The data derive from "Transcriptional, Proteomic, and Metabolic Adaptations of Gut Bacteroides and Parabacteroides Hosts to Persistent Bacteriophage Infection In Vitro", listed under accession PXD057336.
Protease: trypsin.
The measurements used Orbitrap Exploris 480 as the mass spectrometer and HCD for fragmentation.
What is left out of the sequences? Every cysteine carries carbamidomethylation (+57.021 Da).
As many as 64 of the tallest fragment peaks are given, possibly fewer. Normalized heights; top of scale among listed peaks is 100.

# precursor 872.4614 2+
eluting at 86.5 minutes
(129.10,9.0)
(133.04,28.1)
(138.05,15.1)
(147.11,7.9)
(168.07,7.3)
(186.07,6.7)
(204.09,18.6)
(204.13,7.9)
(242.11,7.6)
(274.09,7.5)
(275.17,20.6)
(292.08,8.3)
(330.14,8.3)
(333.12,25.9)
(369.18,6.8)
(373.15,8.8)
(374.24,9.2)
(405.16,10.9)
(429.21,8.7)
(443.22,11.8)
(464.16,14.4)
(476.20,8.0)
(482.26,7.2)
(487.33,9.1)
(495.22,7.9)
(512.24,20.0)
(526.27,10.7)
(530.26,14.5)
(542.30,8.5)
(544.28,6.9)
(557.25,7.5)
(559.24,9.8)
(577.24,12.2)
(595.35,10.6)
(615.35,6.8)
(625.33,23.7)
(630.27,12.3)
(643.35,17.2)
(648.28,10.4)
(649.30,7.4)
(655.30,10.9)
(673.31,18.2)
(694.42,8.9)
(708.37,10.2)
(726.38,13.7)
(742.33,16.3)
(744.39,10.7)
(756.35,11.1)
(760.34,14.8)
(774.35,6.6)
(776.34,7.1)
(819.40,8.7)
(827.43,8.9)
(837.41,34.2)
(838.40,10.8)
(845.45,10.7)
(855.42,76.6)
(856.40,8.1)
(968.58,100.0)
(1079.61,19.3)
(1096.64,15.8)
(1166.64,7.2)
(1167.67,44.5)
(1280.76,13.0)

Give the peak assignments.
  147.11 y_1
  204.13 y_2
  275.17 y_3
  374.24 y_4
  487.33 y_5
  968.58 y_10
  1096.64 y_11
  1167.67 y_12
  1280.76 y_13
  333.12 b_3
  464.16 b_4
  577.24 b_5
  648.28 b_6
  776.34 b_7
  129.10 y_1-H2O
  1079.61 y_11-NH3
  559.24 b_5-H2O
  630.27 b_6-H2O
  369.18 int(PGDV)
  405.16 int(CML)
  476.20 int(ACML)
  482.26 int(PGDVI)
  133.04 immonium C(cam)

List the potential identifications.
TACMLAQPGDVILVAGK
Match confidence: near certain

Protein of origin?
UDP-N-acetylmuramoyl-L-alanyl-D-glutamate--2,6-diaminopimelate ligase (murE, A0A6N2X3C4, Bacteroides intestinalis), residues 440 to 456.

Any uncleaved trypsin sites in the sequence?
None present.

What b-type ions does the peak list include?
b3, b4, b5, b6 and b7.